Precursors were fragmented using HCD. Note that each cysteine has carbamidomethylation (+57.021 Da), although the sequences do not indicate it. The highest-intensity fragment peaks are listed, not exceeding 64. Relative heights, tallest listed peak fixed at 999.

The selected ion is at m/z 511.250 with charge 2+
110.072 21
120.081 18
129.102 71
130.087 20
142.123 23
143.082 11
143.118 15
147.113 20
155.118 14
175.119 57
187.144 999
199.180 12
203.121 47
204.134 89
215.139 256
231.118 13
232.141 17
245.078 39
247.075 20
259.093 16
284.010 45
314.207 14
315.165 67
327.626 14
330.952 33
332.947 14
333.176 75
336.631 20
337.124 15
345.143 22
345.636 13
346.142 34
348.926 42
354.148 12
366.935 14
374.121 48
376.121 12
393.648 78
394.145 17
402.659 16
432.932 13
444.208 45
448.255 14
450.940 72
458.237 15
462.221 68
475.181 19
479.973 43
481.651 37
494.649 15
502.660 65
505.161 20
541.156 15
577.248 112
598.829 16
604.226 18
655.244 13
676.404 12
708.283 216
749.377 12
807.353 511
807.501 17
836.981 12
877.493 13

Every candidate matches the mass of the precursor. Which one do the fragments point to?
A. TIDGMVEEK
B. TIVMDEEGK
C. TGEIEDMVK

(B)
b and y ions matched: 3 for A, 9 for B and 1 for C.

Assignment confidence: fairly confident, 90%
Peak identities: y1 147.11 | y2 204.13 | y3 333.18 | y4 462.22 | y5 577.25 | y6 708.28 | y7 807.35 | b2 215.14 | b3 314.21 | y1-H2O 129.10 | y1-NH3 130.09 | y3-H2O 315.17 | y4-H2O 444.21 | a2 187.14 | internal-VM-CO 203.12 | internal-VM 231.12 | internal-DE 245.08 | internal-MD 247.08 | internal-EE 259.09 | internal-VMD 346.14 | internal-DEE 374.12 | internal-MDEE 505.16